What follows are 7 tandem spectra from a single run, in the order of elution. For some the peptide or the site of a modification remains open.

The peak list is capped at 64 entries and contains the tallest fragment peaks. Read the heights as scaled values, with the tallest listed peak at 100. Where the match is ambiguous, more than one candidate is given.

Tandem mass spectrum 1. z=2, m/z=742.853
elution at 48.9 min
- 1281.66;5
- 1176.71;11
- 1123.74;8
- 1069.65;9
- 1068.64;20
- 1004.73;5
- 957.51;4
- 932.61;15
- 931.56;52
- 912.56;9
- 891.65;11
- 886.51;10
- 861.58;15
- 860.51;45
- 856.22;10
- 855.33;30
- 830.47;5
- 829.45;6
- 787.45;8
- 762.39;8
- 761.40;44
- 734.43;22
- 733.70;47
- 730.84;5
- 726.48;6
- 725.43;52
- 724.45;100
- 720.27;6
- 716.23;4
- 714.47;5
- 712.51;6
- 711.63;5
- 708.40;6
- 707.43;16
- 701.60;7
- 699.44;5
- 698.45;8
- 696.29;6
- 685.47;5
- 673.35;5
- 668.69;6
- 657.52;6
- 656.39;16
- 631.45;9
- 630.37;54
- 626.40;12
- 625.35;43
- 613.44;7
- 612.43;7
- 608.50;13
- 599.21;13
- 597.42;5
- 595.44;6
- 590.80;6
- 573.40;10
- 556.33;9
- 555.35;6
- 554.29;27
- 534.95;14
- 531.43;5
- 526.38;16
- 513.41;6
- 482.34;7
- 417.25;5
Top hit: [Delta:H(2)C(2)]-GGEFHAVMGPNGTGK
Confidence: leaning
Annotation:
- 1281.66;5 [b13+]
- 1176.71;11 [?]
- 1123.74;8 [?]
- 1069.65;9 [y11+ isotope]
- 1068.64;20 [y11+]
- 1004.73;5 [?]
- 957.51;4 [?]
- 932.61;15 [y10+ isotope]
- 931.56;52 [y10+]
- 912.56;9 [b9+]
- 891.65;11 [?]
- 886.51;10 [?]
- 861.58;15 [y9+ isotope]
- 860.51;45 [y9+]
- 856.22;10 [b8+ isotope]
- 855.33;30 [b8+]
- 830.47;5 [?]
- 829.45;6 [?]
- 787.45;8 [?]
- 762.39;8 [y8+ isotope]
- 761.40;44 [y8+]
- 734.43;22 [?]
- 733.70;47 [prec-H2O++]
- 730.84;5 [?]
- 726.48;6 [?]
- 725.43;52 [b7+ isotope]
- 724.45;100 [b7+]
- 720.27;6 [?]
- 716.23;4 [?]
- 714.47;5 [?]
- 712.51;6 [?]
- 711.63;5 [?]
- 708.40;6 [?]
- 707.43;16 [?]
- 701.60;7 [y14++]
- 699.44;5 [?]
- 698.45;8 [?]
- 696.29;6 [?]
- 685.47;5 [?]
- 673.35;5 [?]
- 668.69;6 [?]
- 657.52;6 [?]
- 656.39;16 [?]
- 631.45;9 [y7+ isotope]
- 630.37;54 [y7+]
- 626.40;12 [b6+ isotope]
- 625.35;43 [b6+]
- 613.44;7 [y7-NH3+]
- 612.43;7 [y7-H2O+]
- 608.50;13 [y12++]
- 599.21;13 [?]
- 597.42;5 [a6+]
- 595.44;6 [?]
- 590.80;6 [?]
- 573.40;10 [y6+]
- 556.33;9 [y6-NH3+]
- 555.35;6 [?]
- 554.29;27 [b5+]
- 534.95;14 [y11++]
- 531.43;5 [?]
- 526.38;16 [?]
- 513.41;6 [?]
- 482.34;7 [?]
- 417.25;5 [b4+]

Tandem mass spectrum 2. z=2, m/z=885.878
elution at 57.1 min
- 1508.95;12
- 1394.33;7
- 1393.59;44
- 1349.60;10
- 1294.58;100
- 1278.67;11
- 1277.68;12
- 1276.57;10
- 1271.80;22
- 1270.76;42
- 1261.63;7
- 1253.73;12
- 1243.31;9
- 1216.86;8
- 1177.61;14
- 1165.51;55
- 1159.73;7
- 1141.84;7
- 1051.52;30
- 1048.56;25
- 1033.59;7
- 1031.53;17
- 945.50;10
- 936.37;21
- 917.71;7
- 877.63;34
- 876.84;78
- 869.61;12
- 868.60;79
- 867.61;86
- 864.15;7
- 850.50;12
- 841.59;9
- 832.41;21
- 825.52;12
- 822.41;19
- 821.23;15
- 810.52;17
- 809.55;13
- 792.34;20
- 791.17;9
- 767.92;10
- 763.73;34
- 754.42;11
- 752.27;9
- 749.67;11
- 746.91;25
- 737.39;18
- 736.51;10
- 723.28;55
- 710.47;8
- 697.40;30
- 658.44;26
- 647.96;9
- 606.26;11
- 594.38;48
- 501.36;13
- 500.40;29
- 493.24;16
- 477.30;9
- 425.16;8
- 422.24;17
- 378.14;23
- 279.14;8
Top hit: DYVVENDNVETAC[Carbamidomethyl]DK
Confidence: confident
Modifications: carbamidomethylation on C13
Calculated mass: 1769.7414 Da
Share of listed intensity explained: 50%
Protein match: Guanylate kinase (gmk, O34328)
Protein positions: 164-178
Annotation:
- 1508.95;12 [?]
- 1394.33;7 [?]
- 1393.59;44 [y12+]
- 1349.60;10 [b12+]
- 1294.58;100 [y11+]
- 1278.67;11 [?]
- 1277.68;12 [?]
- 1276.57;10 [y11-H2O+]
- 1271.80;22 [?]
- 1270.76;42 [?]
- 1261.63;7 [b11-NH3+]
- 1253.73;12 [?]
- 1243.31;9 [?]
- 1216.86;8 [?]
- 1177.61;14 [b10+]
- 1165.51;55 [y10+]
- 1159.73;7 [b10-H2O+]
- 1141.84;7 [?]
- 1051.52;30 [y9+]
- 1048.56;25 [b9+]
- 1033.59;7 [y9-H2O+]
- 1031.53;17 [b9-NH3+]
- 945.50;10 [?]
- 936.37;21 [y8+]
- 917.71;7 [?]
- 877.63;34 [?]
- 876.84;78 [prec-H2O++]
- 869.61;12 [?]
- 868.60;79 [?]
- 867.61;86 [?]
- 864.15;7 [?]
- 850.50;12 [?]
- 841.59;9 [?]
- 832.41;21 [?]
- 825.52;12 [?]
- 822.41;19 [y7+]
- 821.23;15 [?]
- 810.52;17 [?]
- 809.55;13 [?]
- 792.34;20 [?]
- 791.17;9 [?]
- 767.92;10 [?]
- 763.73;34 [?]
- 754.42;11 [?]
- 752.27;9 [?]
- 749.67;11 [?]
- 746.91;25 [y13++]
- 737.39;18 [?]
- 736.51;10 [?]
- 723.28;55 [y6+]
- 710.47;8 [?]
- 697.40;30 [y12++]
- 658.44;26 [?]
- 647.96;9 [y11++]
- 606.26;11 [b5+]
- 594.38;48 [y5+]
- 501.36;13 [?]
- 500.40;29 [?]
- 493.24;16 [y4+]
- 477.30;9 [b4+]
- 425.16;8 [?]
- 422.24;17 [y3+]
- 378.14;23 [b3+]
- 279.14;8 [b2+]

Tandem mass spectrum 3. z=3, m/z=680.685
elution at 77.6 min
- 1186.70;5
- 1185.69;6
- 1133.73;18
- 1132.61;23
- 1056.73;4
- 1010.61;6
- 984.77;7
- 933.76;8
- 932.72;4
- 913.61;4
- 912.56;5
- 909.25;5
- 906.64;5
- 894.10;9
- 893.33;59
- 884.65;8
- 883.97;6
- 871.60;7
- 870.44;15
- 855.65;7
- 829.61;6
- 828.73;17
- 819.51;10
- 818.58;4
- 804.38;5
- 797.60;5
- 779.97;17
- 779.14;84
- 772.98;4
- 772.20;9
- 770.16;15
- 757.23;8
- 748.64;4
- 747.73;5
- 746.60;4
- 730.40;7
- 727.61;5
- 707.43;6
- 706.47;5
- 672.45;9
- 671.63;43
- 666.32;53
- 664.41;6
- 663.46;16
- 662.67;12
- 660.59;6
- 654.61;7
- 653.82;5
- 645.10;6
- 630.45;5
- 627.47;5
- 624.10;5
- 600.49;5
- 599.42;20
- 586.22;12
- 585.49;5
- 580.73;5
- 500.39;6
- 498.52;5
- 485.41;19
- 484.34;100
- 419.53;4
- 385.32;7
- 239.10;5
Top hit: [Delta:H(2)C(2)]-TKEIENEWEQKDPLVR
Confidence: fairly confident
Modifications: an acetaldehyde adduct on the N-terminus
Calculated mass: 2039.0324 Da
Share of listed intensity explained: 53%
Protein match: Pyruvate dehydrogenase E1 component subunit alpha (pdhA, P21881)
Protein positions: 286-301
Annotation:
- 1186.70;5 [b9+ isotope]
- 1185.69;6 [b9+]
- 1133.73;18 [?]
- 1132.61;23 [?]
- 1056.73;4 [b8+]
- 1010.61;6 [?]
- 984.77;7 [y8+]
- 933.76;8 [b15++]
- 932.72;4 [?]
- 913.61;4 [?]
- 912.56;5 [?]
- 909.25;5 [?]
- 906.64;5 [?]
- 894.10;9 [?]
- 893.33;59 [y14++]
- 884.65;8 [?]
- 883.97;6 [?]
- 871.60;7 [b7+ isotope]
- 870.44;15 [b7+]
- 855.65;7 [y7+]
- 829.61;6 [?]
- 828.73;17 [y13++]
- 819.51;10 [?]
- 818.58;4 [?]
- 804.38;5 [?]
- 797.60;5 [?]
- 779.97;17 [?]
- 779.14;84 [b12++]
- 772.98;4 [?]
- 772.20;9 [y12++]
- 770.16;15 [b12-H2O++]
- 757.23;8 [?]
- 748.64;4 [?]
- 747.73;5 [?]
- 746.60;4 [?]
- 730.40;7 [?]
- 727.61;5 [y6+]
- 707.43;6 [y11++]
- 706.47;5 [?]
- 672.45;9 [?]
- 671.63;43 [?]
- 666.32;53 [?]
- 664.41;6 [?]
- 663.46;16 [?]
- 662.67;12 [?]
- 660.59;6 [?]
- 654.61;7 [?]
- 653.82;5 [?]
- 645.10;6 [?]
- 630.45;5 [?]
- 627.47;5 [b5+]
- 624.10;5 [?]
- 600.49;5 [y5+ isotope]
- 599.42;20 [y5+]
- 586.22;12 [y9++]
- 585.49;5 [?]
- 580.73;5 [?]
- 500.39;6 [?]
- 498.52;5 [b4+]
- 485.41;19 [y4+ isotope]
- 484.34;100 [y4+]
- 419.53;4 [?]
- 385.32;7 [b3+]
- 239.10;5 [?]

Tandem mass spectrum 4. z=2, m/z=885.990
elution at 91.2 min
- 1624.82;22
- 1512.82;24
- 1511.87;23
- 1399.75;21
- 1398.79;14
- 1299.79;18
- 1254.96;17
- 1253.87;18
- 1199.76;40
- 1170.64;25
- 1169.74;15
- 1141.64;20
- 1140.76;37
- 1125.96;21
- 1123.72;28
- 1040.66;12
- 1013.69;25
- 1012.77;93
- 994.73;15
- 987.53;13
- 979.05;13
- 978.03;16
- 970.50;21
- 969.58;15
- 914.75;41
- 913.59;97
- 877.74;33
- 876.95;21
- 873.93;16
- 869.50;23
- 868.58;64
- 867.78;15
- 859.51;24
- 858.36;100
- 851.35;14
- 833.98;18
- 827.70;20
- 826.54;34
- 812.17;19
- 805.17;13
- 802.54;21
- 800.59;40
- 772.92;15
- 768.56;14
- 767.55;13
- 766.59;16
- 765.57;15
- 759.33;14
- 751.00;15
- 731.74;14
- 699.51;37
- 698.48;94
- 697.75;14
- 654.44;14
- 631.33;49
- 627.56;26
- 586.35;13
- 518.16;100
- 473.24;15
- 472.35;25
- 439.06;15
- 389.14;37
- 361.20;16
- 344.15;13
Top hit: QELQAQNAELKKEIK with an M+1 precursor
Confidence: tentative
Annotation:
- 1624.82;22 [y14-NH3+]
- 1512.82;24 [y13+]
- 1511.87;23 [?]
- 1399.75;21 [y12+]
- 1398.79;14 [?]
- 1299.79;18 [?]
- 1254.96;17 [?]
- 1253.87;18 [b11+ or y11-H2O+]
- 1199.76;40 [?]
- 1170.64;25 [?]
- 1169.74;15 [?]
- 1141.64;20 [?]
- 1140.76;37 [?]
- 1125.96;21 [?]
- 1123.72;28 [?]
- 1040.66;12 [?]
- 1013.69;25 [?]
- 1012.77;93 [?]
- 994.73;15 [?]
- 987.53;13 [?]
- 979.05;13 [?]
- 978.03;16 [?]
- 970.50;21 [?]
- 969.58;15 [?]
- 914.75;41 [?]
- 913.59;97 [?]
- 877.74;33 [?]
- 876.95;21 [?]
- 873.93;16 [?]
- 869.50;23 [?]
- 868.58;64 [?]
- 867.78;15 [?]
- 859.51;24 [?]
- 858.36;100 [?]
- 851.35;14 [?]
- 833.98;18 [?]
- 827.70;20 [?]
- 826.54;34 [?]
- 812.17;19 [?]
- 805.17;13 [?]
- 802.54;21 [?]
- 800.59;40 [?]
- 772.92;15 [?]
- 768.56;14 [?]
- 767.55;13 [?]
- 766.59;16 [?]
- 765.57;15 [?]
- 759.33;14 [?]
- 751.00;15 [?]
- 731.74;14 [?]
- 699.51;37 [b6+ isotope]
- 698.48;94 [b6+]
- 697.75;14 [?]
- 654.44;14 [?]
- 631.33;49 [?]
- 627.56;26 [?]
- 586.35;13 [?]
- 518.16;100 [?]
- 473.24;15 [?]
- 472.35;25 [?]
- 439.06;15 [?]
- 389.14;37 [y3+]
- 361.20;16 [?]
- 344.15;13 [?]

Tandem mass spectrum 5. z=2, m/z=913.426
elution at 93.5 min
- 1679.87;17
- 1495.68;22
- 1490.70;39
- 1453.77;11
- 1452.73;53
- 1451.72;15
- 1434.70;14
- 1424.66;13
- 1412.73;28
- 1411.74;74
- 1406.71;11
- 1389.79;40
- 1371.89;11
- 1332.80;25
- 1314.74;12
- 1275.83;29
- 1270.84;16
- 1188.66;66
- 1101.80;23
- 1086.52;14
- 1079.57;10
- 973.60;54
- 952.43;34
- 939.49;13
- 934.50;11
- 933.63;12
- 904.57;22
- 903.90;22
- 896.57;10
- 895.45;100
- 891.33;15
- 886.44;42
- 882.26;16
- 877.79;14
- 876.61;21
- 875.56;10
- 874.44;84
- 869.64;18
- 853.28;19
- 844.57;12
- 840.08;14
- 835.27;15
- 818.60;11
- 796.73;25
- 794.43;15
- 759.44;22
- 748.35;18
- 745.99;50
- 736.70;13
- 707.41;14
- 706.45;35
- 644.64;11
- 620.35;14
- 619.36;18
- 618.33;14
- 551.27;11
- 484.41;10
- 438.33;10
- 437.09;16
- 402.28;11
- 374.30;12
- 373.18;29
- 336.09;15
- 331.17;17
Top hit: [Carbamidomethyl]-YDTGGSSQVDDELAALK
Confidence: tentative
Other possibilities: YD[Carbamidomethyl]TGGSSQVDDELAALK (doubtful)
The peaks do not settle the modification site.
Annotation, taking the likeliest candidate:
- 1679.87;17 [b16+]
- 1495.68;22 [b14+]
- 1490.70;39 [y15+]
- 1453.77;11 [?]
- 1452.73;53 [?]
- 1451.72;15 [?]
- 1434.70;14 [?]
- 1424.66;13 [b13+]
- 1412.73;28 [?]
- 1411.74;74 [?]
- 1406.71;11 [b13-H2O+]
- 1389.79;40 [y14+]
- 1371.89;11 [?]
- 1332.80;25 [y13+]
- 1314.74;12 [y13-H2O+]
- 1275.83;29 [y12+]
- 1270.84;16 [?]
- 1188.66;66 [y11+]
- 1101.80;23 [y10+]
- 1086.52;14 [?]
- 1079.57;10 [?]
- 973.60;54 [y9+]
- 952.43;34 [b9+]
- 939.49;13 [?]
- 934.50;11 [?]
- 933.63;12 [?]
- 904.57;22 [prec-H2O++]
- 903.90;22 [?]
- 896.57;10 [?]
- 895.45;100 [?]
- 891.33;15 [?]
- 886.44;42 [?]
- 882.26;16 [?]
- 877.79;14 [?]
- 876.61;21 [?]
- 875.56;10 [y8+ isotope]
- 874.44;84 [y8+]
- 869.64;18 [?]
- 853.28;19 [b8+]
- 844.57;12 [?]
- 840.08;14 [?]
- 835.27;15 [b8-H2O+]
- 818.60;11 [?]
- 796.73;25 [?]
- 794.43;15 [?]
- 759.44;22 [y7+]
- 748.35;18 [?]
- 745.99;50 [y15++]
- 736.70;13 [?]
- 707.41;14 [?]
- 706.45;35 [?]
- 644.64;11 [y6+]
- 620.35;14 [?]
- 619.36;18 [?]
- 618.33;14 [?]
- 551.27;11 [b5+]
- 484.41;10 [?]
- 438.33;10 [?]
- 437.09;16 [b3+]
- 402.28;11 [y4+]
- 374.30;12 [?]
- 373.18;29 [?]
- 336.09;15 [b2+]
- 331.17;17 [y3+]

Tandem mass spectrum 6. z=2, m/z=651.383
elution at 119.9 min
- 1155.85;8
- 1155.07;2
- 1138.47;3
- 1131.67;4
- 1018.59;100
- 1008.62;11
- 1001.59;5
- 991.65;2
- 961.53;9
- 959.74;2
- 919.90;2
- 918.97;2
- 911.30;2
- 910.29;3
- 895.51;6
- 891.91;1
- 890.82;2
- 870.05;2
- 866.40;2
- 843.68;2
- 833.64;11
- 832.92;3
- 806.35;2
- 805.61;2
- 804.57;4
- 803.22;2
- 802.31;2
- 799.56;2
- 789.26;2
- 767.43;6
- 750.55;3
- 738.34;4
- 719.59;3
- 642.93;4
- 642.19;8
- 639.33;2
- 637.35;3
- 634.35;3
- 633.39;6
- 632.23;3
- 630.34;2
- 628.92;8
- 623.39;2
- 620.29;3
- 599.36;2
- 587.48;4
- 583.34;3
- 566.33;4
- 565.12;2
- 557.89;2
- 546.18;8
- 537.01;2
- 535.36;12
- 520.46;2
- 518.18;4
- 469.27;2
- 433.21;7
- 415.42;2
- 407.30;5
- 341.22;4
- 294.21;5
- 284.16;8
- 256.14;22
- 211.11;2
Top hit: [Carbamidomethyl]-LIGQNALQLFK
Confidence: leaning
Annotation:
- 1155.85;8 [b10+]
- 1155.07;2 [?]
- 1138.47;3 [?]
- 1131.67;4 [y10+]
- 1018.59;100 [y9+]
- 1008.62;11 [b9+]
- 1001.59;5 [y9-NH3+]
- 991.65;2 [b9-NH3+]
- 961.53;9 [y8+]
- 959.74;2 [?]
- 919.90;2 [?]
- 918.97;2 [?]
- 911.30;2 [?]
- 910.29;3 [?]
- 895.51;6 [b8+]
- 891.91;1 [?]
- 890.82;2 [?]
- 870.05;2 [?]
- 866.40;2 [?]
- 843.68;2 [?]
- 833.64;11 [y7+]
- 832.92;3 [?]
- 806.35;2 [?]
- 805.61;2 [?]
- 804.57;4 [?]
- 803.22;2 [?]
- 802.31;2 [?]
- 799.56;2 [?]
- 789.26;2 [?]
- 767.43;6 [b7+]
- 750.55;3 [?]
- 738.34;4 [?]
- 719.59;3 [y6+]
- 642.93;4 [?]
- 642.19;8 [prec-H2O++]
- 639.33;2 [?]
- 637.35;3 [b6-NH3+]
- 634.35;3 [?]
- 633.39;6 [?]
- 632.23;3 [?]
- 630.34;2 [?]
- 628.92;8 [?]
- 623.39;2 [?]
- 620.29;3 [?]
- 599.36;2 [?]
- 587.48;4 [?]
- 583.34;3 [b5+]
- 566.33;4 [?]
- 565.12;2 [?]
- 557.89;2 [?]
- 546.18;8 [?]
- 537.01;2 [?]
- 535.36;12 [y4+]
- 520.46;2 [?]
- 518.18;4 [?]
- 469.27;2 [b4+]
- 433.21;7 [?]
- 415.42;2 [?]
- 407.30;5 [y3+]
- 341.22;4 [b3+]
- 294.21;5 [y2+]
- 284.16;8 [b2+]
- 256.14;22 [a2+]
- 211.11;2 [?]

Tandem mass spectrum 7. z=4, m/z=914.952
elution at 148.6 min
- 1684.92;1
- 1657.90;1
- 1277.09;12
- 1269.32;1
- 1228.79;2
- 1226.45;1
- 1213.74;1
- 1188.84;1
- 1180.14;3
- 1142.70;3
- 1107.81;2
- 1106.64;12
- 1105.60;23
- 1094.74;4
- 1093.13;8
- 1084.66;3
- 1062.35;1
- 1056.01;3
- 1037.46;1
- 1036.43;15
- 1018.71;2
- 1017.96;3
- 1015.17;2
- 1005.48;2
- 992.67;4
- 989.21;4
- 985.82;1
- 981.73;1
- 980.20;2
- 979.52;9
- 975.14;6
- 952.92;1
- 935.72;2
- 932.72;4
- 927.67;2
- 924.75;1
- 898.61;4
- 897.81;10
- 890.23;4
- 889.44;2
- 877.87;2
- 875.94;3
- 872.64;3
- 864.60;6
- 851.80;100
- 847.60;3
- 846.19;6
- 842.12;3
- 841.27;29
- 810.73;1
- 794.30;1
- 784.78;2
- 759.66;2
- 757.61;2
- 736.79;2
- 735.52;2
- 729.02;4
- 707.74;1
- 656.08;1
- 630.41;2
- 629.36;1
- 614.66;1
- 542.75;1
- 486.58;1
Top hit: no confident match

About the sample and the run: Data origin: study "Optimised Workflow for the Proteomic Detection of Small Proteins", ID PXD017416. Sample organism: Bacillus subtilis subsp. subtilis str. 168. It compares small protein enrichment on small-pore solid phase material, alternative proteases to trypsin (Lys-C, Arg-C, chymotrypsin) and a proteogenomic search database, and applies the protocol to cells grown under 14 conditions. Cleaved with trypsin. MS2 fragmentation method: CID. Fragments were measured at unit resolution, so match them within 0.5 m/z.